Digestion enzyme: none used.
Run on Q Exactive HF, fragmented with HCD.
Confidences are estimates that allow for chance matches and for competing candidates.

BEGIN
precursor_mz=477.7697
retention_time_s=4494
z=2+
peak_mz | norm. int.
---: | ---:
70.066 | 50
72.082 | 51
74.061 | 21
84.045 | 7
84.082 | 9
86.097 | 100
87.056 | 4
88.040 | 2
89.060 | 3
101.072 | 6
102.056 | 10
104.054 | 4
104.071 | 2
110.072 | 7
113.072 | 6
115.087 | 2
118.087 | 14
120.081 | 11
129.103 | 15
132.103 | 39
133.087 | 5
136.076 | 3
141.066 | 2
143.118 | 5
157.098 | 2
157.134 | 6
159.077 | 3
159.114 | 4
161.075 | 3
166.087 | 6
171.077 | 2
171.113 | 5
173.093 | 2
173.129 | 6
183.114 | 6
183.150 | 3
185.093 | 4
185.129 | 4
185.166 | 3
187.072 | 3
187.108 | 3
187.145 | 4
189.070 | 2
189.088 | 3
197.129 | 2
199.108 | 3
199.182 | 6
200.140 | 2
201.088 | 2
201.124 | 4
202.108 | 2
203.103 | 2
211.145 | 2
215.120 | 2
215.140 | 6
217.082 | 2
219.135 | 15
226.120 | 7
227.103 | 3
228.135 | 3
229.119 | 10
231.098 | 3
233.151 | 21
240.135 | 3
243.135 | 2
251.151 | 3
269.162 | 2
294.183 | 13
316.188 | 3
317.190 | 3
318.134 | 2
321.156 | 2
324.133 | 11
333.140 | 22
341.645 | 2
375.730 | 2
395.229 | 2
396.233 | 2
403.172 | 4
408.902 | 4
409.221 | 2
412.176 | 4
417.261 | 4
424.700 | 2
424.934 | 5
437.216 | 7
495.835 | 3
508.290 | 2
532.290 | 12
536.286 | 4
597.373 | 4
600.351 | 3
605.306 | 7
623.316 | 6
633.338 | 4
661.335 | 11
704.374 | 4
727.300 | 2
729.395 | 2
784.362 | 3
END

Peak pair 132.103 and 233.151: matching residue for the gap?
The spacing comes out at 101.048. That corresponds to threonine (T), residue mass 101.048.

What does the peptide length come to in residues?
The peptide is 9 residues long.

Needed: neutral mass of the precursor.
953.525 Da, from (m/z − 1.00728) × 2.

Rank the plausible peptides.
GEHLVSVTL
Match probability: 99%

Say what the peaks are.
132.103 (y1), 233.151 (y2), 187.072 (b2), 324.133 (b3), 437.216 (b4), 536.286 (b5), 623.316 (b6), 215.140 (y2-H2O), 375.730 (y7-H2O 2+), 605.306 (b6-H2O), 704.374 (b7-H2O), 159.077 (a2), 409.221 (a4), 508.290 (a5), 72.082 (imm. V), 74.061 (imm. T), 84.045 (imm. E-H2O), 86.097 (imm. L/I), 102.056 (imm. E), 110.072 (imm. H)

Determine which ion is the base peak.
m/z 86.097 = imm. L/I; the immonium ion of leucine or isoleucine.

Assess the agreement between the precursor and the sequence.
Calculated m/z 477.7664 implies an error of +7.0 ppm.

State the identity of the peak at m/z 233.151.
m/z 233.151 is identified as y2, representing the last 2 residues (TL), charge 1+.